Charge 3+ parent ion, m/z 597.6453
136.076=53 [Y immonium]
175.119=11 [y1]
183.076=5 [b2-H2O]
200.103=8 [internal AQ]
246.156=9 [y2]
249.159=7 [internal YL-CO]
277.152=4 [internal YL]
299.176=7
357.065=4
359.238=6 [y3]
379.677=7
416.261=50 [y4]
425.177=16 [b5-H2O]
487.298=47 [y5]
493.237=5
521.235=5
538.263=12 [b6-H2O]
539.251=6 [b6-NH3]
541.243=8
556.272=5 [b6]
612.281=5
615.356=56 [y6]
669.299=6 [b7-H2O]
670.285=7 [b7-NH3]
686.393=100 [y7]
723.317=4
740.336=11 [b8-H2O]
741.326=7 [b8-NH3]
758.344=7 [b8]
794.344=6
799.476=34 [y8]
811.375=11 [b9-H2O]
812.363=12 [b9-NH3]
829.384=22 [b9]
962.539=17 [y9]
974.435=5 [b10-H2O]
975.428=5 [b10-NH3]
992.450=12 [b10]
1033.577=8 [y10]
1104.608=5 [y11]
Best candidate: EAANGLMAAYLAQAGLAR, confident
Calculated monoisotopic mass: 1789.9145 Da | Share of listed intensity explained: 92% | Source protein: Collectin-11 (COLEC11, Q9BWP8) | Measured neutral mass: 1789.914 Da | Residues whose order the peaks leave open: E1-L6

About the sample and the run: Sample origin: Homo sapiens. MS2 fragmentation method: HCD.